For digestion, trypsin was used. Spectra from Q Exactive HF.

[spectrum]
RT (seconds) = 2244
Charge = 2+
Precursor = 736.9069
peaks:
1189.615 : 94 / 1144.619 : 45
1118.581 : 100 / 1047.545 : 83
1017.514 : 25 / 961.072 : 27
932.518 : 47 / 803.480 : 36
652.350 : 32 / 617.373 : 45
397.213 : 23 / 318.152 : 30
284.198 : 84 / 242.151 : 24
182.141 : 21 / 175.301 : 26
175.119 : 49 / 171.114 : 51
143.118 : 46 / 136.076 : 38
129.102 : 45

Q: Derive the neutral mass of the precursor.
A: 1471.799 Da, the result of (m/z minus 1.00728) times 2.

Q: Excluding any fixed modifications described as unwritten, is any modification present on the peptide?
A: No, none.

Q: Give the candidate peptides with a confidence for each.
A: GILAADESVGTVGKR
P(correct): 99%

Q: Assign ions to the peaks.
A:
y1: 175.119
y6: 617.373
y8: 803.480
y9: 932.518
y10: 1047.545
y11: 1118.581
y12: 1189.615
b2: 171.114
b3: 284.198
a2: 143.118

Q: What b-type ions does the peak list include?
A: b2 and b3.

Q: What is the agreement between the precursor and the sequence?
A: Calc. m/z 736.9070, error -0.1 ppm.

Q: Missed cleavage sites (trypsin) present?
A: 1 (after K14).

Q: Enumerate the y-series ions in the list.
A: y1, y6, y8, y9, y10, y11 and y12.